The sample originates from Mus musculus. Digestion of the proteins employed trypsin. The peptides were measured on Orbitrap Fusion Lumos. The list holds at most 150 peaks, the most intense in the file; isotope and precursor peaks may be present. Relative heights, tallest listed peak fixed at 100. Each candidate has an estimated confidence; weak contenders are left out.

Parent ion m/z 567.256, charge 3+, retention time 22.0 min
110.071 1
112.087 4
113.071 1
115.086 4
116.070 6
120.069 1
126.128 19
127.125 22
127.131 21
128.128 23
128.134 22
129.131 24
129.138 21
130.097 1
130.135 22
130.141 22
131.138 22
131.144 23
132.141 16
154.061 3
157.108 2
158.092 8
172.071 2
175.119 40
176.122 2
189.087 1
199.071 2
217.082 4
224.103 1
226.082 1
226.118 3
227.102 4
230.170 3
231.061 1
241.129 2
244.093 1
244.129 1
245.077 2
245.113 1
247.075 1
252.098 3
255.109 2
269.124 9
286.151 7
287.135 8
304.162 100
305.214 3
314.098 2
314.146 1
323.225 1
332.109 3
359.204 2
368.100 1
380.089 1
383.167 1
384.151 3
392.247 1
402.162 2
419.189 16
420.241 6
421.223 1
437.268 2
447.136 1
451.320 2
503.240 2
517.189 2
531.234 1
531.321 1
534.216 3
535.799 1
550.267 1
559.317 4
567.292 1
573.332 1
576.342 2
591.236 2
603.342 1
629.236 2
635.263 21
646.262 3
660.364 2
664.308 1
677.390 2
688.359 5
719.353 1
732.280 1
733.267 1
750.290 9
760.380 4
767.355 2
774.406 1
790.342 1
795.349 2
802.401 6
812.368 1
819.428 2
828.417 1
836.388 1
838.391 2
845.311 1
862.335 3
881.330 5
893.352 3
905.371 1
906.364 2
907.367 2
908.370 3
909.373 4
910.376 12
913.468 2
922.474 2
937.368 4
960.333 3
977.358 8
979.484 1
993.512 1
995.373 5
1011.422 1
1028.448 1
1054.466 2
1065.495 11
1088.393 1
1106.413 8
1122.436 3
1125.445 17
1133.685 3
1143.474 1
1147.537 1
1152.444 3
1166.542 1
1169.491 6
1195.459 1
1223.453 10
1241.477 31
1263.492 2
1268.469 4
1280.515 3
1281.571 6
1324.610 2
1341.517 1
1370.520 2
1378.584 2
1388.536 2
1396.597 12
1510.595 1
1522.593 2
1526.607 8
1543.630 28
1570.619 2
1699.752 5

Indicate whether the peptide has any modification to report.
Yes. Modification list: a TMTpro tag on the N-terminus.

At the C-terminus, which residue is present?
R, that is, arginine.

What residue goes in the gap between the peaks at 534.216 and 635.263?
A difference of 101.047 is observed; it matches threonine (T), residue mass 101.048.

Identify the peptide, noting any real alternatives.
(tmtpro)-DRENMDTDDER (0.99)

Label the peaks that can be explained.
112.087 (immonium R-17), 126.128 (tag reporter), 127.125 (tag reporter), 127.131 (tag reporter), 128.128 (tag reporter), 128.134 (tag reporter), 129.131 (tag reporter), 129.138 (tag reporter), 130.135 (tag reporter), 130.141 (tag reporter), 131.138 (tag reporter), 131.144 (tag reporter), 132.141 (tag reporter), 157.108 (y1-18), 158.092 (y1-17), 175.119 (y1), 176.122 (y1 isotope), 189.087 (internal DT-28), 199.071 (internal DT-18), 217.082 (internal DT), 226.082 (internal EN-18), 231.061 (internal DD), 244.093 (internal EN), 245.077 (internal DE), 247.075 (internal MD), 286.151 (y2-18), 287.135 (y2-17), 304.162 (y2), 305.214 (intact tag), 314.098 (internal DTD-18), 332.109 (internal DTD), 392.247 (a1), 402.162 (y3-17), 419.189 (y3), 420.241 (b1), 447.136 (internal DTDD), 517.189 (y4-17), 531.234 (internal RENM), 534.216 (y4), 559.317 (b2-17), 576.342 (b2), 635.263 (y5), 677.390 (a3), 688.359 (b3-17), 732.280 (y6-18), 733.267 (y6-17), 750.290 (y6), 802.401 (b4-17), 819.428 (b4), 881.330 (y7), 977.358 (y8-18), 995.373 (y8), 1065.495 (b6), 1106.413 (y9-18), 1166.542 (b7), 1263.492 (y10-17), 1280.515 (y10), 1281.571 (b8), 1378.584 (b9-18), 1396.597 (b9), 1699.752 (precursor)

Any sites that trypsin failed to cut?
Missed cleavages: 1; C-terminal to R2.